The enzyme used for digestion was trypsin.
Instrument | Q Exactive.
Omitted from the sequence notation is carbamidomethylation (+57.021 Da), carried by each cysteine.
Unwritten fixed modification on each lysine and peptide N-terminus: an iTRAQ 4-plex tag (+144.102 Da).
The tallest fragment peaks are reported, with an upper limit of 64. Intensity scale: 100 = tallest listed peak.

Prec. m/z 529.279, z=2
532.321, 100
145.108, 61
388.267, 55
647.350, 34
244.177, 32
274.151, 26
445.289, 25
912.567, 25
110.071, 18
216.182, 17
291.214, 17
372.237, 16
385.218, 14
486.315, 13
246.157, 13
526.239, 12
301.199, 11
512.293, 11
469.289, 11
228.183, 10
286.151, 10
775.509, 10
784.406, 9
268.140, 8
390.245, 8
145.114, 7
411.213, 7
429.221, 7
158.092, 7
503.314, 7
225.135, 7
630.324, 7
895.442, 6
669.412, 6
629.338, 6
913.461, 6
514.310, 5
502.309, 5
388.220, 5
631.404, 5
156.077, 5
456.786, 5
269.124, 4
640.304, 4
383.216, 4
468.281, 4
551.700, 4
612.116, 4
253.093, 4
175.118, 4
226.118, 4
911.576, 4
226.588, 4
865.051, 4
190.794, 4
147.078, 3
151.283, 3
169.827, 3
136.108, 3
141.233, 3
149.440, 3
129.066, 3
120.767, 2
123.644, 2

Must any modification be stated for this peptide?
Yes. To report: deamidation on N3.

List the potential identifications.
EHN(deam)SGPK, 0.99

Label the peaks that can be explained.
532.321 = y4, 145.108 = intact tag, 388.267 = y2, 647.350 = y5, 274.151 = b1, 445.289 = y3, 110.071 = immonium H, 291.214 = y1, 246.157 = a1, 526.239 = b3, 784.406 = y6, 411.213 = b2, 630.324 = y5-NH3, 629.338 = y5-H2O, 514.310 = y4-H2O, 383.216 = a2, 253.093 = HN(deam) internal

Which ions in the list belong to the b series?
b1, b2 and b3.

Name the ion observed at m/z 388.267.
m/z 388.267, ion y2, the last 2 residues (PK), charge 1+.

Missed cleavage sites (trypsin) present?
No missed sites.

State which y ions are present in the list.
y1, y2, y3, y4, y5 and y6.